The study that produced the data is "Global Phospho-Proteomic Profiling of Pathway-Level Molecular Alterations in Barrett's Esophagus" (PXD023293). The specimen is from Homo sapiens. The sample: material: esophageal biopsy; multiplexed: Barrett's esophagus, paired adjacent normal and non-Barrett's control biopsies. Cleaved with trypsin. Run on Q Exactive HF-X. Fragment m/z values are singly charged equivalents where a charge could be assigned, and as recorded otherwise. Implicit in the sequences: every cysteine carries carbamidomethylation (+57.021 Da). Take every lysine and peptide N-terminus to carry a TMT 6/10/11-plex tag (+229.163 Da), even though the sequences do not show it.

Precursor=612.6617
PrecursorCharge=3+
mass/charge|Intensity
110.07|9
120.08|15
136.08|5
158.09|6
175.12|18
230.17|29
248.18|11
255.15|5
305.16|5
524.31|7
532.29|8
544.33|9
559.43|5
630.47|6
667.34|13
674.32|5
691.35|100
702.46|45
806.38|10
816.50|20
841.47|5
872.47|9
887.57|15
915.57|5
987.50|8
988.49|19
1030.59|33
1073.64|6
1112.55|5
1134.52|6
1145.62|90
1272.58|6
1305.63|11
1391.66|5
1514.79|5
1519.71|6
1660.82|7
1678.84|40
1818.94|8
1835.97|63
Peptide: KDNVDDPTGNFR
Confidence in the match: firm
Other contenders: n/a
Molecular formula: C73[13C]8H128N20[15N]2O26; Monoisotopic mass: 1834.9579 Da; Error: +2.9 ppm; Intensity explained: 70%; Backbone bonds with an ion: 7 of 11; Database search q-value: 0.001; From protein: Vesicular integral-membrane protein VIP36 (LMAN2, Q12907); Residues: 303-314; Species: Homo sapiens; Observed mass: 1834.963 Da; Cleavage: one end was not made by the enzyme
Fragment ions: 175.12 = y1; 691.35 = y6; 806.38 = y7; 1134.52 = y10; 702.46 = b2; 816.50 = b3; 915.57 = b4; 1030.59 = b5; 1145.62 = b6; 1514.79 = b10; 158.09 = y1-17; 305.16 = y2-17; 674.32 = y6-17; 559.43 = a1; 887.57 = a4; 1835.97 = p; 120.08 = Imm-F; 230.17 = intact tag